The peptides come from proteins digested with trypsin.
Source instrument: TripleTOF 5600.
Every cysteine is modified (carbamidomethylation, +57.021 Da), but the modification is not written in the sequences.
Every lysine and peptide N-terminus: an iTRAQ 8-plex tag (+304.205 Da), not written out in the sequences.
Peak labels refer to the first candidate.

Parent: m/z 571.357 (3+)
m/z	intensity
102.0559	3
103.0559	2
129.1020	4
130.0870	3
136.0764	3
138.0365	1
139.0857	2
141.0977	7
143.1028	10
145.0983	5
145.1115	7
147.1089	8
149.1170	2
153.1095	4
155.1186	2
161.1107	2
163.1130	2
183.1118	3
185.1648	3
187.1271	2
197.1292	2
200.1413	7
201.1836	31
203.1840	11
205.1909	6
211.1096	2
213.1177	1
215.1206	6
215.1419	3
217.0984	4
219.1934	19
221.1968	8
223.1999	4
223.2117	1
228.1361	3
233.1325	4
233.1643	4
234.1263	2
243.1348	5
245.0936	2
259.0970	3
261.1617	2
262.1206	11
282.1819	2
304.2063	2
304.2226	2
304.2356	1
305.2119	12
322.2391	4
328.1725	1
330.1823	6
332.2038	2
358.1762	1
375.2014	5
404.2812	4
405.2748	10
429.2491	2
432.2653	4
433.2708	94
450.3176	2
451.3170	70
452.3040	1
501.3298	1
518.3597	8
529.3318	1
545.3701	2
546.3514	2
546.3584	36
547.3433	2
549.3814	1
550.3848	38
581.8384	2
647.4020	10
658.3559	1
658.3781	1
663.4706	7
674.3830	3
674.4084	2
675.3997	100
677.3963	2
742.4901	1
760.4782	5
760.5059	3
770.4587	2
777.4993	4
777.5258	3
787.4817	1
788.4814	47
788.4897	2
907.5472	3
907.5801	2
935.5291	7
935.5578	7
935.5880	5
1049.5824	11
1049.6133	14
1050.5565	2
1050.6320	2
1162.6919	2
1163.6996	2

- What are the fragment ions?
  451.3170 -> y1, 550.3848 -> y2, 663.4706 -> y3, 777.5258 -> y4, 433.2708 -> b1, 546.3584 -> b2, 675.3997 -> b3, 788.4814 -> b4, 935.5578 -> b5, 1049.5824 -> b6, 1162.6919 -> b7, 760.4782 -> y4-NH3, 907.5472 -> y5-NH3, 529.3318 -> b2-NH3, 658.3781 -> b3-NH3, 770.4587 -> b4-H2O, 405.2748 -> a1, 518.3597 -> a2, 647.4020 -> a3, 200.1413 -> internal NL-CO, 228.1361 -> internal NL, 233.1643 -> internal LF-CO, 243.1348 -> internal IE, 261.1617 -> internal LF, 262.1206 -> internal FN, 375.2014 -> internal LFN, 102.0559 -> imm(E), 305.2119 -> cleaved tag, 1163.6996 -> b7 isotope

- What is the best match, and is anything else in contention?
  QIELFNLVK [99%]

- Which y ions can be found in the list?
  y1, y2, y3 and y4.

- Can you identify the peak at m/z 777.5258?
  m/z 777.5258 = y4; the last 4 residues (NLVK), charge 1+.